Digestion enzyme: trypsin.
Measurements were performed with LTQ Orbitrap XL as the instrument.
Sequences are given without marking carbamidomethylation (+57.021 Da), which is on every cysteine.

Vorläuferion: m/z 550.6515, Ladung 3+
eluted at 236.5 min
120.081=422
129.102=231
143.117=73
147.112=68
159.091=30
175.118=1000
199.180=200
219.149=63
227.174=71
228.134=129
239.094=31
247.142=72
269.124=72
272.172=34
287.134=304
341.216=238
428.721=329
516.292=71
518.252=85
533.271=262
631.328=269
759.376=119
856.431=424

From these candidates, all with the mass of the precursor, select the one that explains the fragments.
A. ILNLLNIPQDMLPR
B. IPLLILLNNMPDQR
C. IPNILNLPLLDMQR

ILNLLNIPQDMLPR, candidate A.

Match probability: 0.99
Assignments: y1 = 175.118; a2 = 199.180; b2 = 227.174; int LN = 228.134; y2 = 272.172; b3 = 341.216; y7^2 = 428.721; y4 = 516.292; y9-18^2 = 533.271; y5 = 631.328; y6 = 759.376; y7 = 856.431